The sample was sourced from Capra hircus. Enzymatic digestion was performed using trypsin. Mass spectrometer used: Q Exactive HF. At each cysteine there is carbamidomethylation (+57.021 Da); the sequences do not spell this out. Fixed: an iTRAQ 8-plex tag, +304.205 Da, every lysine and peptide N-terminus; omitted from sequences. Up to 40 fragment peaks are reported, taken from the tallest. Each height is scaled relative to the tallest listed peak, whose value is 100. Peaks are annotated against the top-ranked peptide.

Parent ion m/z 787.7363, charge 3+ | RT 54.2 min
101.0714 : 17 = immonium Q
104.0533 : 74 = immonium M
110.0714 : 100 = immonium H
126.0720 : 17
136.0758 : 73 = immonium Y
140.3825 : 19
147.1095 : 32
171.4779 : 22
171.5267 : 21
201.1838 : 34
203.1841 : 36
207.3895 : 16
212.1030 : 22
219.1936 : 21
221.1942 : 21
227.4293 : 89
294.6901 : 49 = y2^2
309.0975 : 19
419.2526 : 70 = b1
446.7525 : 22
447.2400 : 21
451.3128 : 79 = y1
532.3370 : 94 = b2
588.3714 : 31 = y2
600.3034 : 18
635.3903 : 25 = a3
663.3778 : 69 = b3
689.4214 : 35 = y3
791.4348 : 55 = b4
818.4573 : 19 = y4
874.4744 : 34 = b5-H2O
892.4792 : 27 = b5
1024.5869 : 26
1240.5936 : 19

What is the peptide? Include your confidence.
NLMQTLMEDYETHK
Match confidence: 99%
Lower-ranked matches: -

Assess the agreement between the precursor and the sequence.
Since the calculated m/z is 787.7395, the error works out to -4.0 ppm.

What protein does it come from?
A-kinase anchor protein 2 C-terminal domain-containing protein (A0A8C2P2F3), residues 1164 to 1177 (shared; other genes: 9).

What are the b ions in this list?
b1, b2, b3, b4 and b5.

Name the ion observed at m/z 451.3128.
The peak at m/z 451.3128 comes from y1, that is, the last residue (K), charge 1+.